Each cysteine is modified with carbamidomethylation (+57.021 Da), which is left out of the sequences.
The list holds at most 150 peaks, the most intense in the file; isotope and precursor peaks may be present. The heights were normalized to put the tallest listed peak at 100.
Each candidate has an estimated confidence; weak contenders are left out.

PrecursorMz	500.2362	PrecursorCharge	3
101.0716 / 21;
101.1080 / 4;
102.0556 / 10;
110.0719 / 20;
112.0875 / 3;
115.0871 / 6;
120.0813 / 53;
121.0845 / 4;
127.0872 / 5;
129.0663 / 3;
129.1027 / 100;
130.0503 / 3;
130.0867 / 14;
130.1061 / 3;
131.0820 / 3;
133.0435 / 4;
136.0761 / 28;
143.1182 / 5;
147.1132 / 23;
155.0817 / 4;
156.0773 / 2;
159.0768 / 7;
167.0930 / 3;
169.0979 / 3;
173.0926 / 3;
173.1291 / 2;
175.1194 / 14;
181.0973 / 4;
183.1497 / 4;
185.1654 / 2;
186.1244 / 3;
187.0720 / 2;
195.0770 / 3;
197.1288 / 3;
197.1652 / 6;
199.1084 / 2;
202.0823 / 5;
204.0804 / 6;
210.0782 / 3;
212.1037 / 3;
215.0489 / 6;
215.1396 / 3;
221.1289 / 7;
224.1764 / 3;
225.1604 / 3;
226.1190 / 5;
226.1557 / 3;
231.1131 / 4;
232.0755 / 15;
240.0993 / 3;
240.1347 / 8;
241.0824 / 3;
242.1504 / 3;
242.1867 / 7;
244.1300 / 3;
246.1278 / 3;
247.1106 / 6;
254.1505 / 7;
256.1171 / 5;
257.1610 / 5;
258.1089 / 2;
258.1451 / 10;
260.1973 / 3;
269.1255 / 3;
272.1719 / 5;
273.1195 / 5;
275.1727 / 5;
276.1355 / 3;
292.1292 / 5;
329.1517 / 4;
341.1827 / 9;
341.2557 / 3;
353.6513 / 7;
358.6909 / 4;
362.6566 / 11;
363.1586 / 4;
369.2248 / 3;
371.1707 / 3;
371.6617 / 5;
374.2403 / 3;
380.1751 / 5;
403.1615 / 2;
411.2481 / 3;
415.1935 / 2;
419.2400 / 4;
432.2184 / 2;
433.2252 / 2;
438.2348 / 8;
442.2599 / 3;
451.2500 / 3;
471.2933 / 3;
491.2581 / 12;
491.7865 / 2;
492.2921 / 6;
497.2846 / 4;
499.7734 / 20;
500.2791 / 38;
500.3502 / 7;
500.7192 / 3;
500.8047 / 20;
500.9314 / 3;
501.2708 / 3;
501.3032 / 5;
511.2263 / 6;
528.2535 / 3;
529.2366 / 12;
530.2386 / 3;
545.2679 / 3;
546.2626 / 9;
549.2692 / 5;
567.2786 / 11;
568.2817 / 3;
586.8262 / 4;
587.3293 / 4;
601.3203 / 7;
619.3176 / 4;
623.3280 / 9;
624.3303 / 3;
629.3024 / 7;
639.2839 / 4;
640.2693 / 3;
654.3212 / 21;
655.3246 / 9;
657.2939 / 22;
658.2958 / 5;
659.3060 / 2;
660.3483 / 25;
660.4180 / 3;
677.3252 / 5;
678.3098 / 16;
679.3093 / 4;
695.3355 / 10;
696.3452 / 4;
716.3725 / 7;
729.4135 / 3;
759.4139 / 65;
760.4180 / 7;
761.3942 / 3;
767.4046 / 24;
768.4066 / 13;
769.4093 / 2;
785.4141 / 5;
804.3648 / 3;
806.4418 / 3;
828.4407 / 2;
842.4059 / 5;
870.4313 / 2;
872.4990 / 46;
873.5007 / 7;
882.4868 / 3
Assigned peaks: 147.1132 is y_1, 275.1727 is y_2, 438.2348 is y_3, 567.2786 is y_4, 695.3355 is y_5, 842.4059 is y_6, 415.1935 is b_3, 529.2366 is b_4, 657.2939 is b_5, 329.1517 is b_5^2, 804.3648 is b_6, 129.1027 is y_1-H2O, 130.0867 is y_1-NH3, 257.1610 is y_2-H2O, 258.1451 is y_2-NH3, 549.2692 is y_4-H2O, 677.3252 is y_5-H2O, 678.3098 is y_5-NH3, 269.1255 is b_2-NH3, 511.2263 is b_4-H2O, 256.1171 is b_4-H2O^2, 639.2839 is b_5-H2O, 640.2693 is b_5-NH3, 102.0556 is a_1, 629.3024 is a_5, 528.2535 is internal-RENQ, 101.0716 is immonium Q, 101.1080 is immonium K, 112.0875 is immonium R-NH3, 120.0813 is immonium F, 136.0761 is immonium Y, 121.0845 is immonium F isotope, 130.1061 is y_1-H2O isotope, 530.2386 is b_4 isotope, 568.2817 is y_4 isotope, 658.2958 is b_5 isotope, 679.3093 is y_5-NH3 isotope, 696.3452 is y_5 isotope
Possible identities:
1) ERENQFQEYQK [0.99]
Modifications: none
Elemental formula: C64H95N19O23
Bonds covered: 8 of 10
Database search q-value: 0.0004
Source protein: V-type proton ATPase subunit G (LOC116294531, A0A6P8HZH9)
Neutral mass: 1497.687 Da

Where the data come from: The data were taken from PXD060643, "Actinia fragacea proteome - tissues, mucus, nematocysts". The specimen is from Actinia fragacea. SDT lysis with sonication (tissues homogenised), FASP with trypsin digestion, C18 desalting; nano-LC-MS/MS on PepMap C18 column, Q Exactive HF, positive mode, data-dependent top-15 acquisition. Conditions of this sample: extract: SDT buffer protein extract, trypsin digest. Digestion protease: trypsin. Tandem mass spectra were obtained on Q Exactive HF by means of HCD fragmentation.